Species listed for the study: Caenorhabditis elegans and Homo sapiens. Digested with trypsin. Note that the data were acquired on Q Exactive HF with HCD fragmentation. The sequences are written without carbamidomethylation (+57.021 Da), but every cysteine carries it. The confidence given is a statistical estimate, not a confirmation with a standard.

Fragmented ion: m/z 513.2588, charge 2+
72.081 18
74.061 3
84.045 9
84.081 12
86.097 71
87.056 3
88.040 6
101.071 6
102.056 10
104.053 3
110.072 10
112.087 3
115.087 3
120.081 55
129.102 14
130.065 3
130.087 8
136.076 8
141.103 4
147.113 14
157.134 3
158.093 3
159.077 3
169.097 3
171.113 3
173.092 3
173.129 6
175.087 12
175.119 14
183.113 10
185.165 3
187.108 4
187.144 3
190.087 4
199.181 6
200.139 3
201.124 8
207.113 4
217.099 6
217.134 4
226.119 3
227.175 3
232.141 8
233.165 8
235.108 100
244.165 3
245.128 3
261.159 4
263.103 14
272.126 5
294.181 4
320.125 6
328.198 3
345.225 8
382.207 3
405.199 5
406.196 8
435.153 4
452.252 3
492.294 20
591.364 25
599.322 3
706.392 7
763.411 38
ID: DFGDVFLGR (99%)
Formula: C47H68N12O14 | Intensity explained: 65% | Bonds covered: 7 of 8 | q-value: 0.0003 | Protein's organism: Caenorhabditis elegans | Order not fixed by the main ion series: D1-F2
Peak assignments: a2 = 235.108, Imm-L/I = 86.097, Imm-F = 120.081, y7 = 763.411, y5 = 591.364, y4 = 492.294, Imm-V = 72.081, b2 = 263.103, y1 = 175.119, y2 = 232.141, int. FL-CO = 233.165, y3 = 345.225, y6 = 706.392, a1 = 88.040, b3 = 320.125, int. GDV = 272.126, int. FL = 261.159, b4 = 435.153, y1-NH3 = 158.093, int. LG = 171.113, y3-NH3 = 328.198, y7(2+) = 382.207, Imm-R-NH3 = 112.087